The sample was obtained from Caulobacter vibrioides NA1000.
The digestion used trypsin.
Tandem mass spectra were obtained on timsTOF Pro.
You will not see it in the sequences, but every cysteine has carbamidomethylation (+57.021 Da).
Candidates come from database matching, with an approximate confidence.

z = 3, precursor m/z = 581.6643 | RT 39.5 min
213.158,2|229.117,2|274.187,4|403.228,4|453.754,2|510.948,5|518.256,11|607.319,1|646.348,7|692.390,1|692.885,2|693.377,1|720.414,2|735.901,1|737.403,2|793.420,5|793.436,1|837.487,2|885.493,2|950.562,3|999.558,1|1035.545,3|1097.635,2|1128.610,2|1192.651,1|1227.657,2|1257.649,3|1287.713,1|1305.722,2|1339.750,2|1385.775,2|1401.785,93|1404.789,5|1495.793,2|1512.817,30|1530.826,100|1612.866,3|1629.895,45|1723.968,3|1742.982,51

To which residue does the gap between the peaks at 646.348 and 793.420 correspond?
That is a gap of 147.072, so it matches phenylalanine (F) (residue mass 147.068).

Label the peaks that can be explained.
274.187: y2 +VR, 403.228: y3 +E, 518.256: y4 +D, 646.348: y5 +K, 793.420: y6 +F, 453.754: y7(2+) +L, 1035.545: y8 +E, 1401.785: y11 +PLR, 1530.826: y12 +E, 510.948: y12(3+), 1629.895: y13 +V, 213.158: b2 +LV, 837.487: b7, 950.562: b8 +L, 1097.635: b9 +F, 1287.713: y10-NH3, 692.390: y11-H2O(2+), 692.885: y11-NH3(2+), 1512.817: y12-H2O, 1612.866: y13-NH3, 1742.982: p, 229.117: int. VE

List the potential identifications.
1. LVEPLRELFKDEVR - high